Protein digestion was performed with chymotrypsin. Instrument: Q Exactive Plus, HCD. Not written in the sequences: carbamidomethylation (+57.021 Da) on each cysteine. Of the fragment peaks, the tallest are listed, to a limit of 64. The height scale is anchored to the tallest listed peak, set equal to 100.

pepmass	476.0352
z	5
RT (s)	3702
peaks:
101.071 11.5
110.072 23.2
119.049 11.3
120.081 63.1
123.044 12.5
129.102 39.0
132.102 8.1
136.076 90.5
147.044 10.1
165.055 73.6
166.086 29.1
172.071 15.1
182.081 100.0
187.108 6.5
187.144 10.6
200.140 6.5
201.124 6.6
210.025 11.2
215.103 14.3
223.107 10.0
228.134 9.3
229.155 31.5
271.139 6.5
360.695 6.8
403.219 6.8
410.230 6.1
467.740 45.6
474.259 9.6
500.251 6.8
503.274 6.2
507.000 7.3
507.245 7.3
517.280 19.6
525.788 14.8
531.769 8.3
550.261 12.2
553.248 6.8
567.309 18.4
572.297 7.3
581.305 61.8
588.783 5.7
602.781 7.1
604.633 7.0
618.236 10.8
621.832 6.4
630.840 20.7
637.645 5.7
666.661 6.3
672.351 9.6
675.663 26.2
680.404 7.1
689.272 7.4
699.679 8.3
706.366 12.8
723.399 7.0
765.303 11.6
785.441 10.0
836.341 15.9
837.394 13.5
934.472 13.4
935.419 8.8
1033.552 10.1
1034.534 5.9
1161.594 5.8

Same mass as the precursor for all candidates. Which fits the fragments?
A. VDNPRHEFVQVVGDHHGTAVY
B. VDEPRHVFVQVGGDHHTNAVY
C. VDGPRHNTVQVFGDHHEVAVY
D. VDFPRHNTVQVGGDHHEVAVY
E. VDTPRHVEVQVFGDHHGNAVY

(E)
How many b and y ions match? 3 for A, 5 for B, 3 for C, 3 for D and 13 for E.

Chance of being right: 99%
Identified fragments:
182.081: y1
136.076: immonium Y
120.081: immonium F
581.305: b10(2+)
467.740: b8(2+)
675.663: b18(3+)
110.072: immonium H
630.840: b11(2+)
517.280: b9(2+)
172.071: int(GN)
215.103: b2
934.472: b8
706.366: b6
101.071: immonium Q
1033.552: b9
228.134: int(VQ)
572.297: b10-18(2+)
403.219: b7(2+)
187.108: a2
200.140: int(VQ-28)
621.832: b11-18(2+)
1161.594: b10
637.645: b17(3+)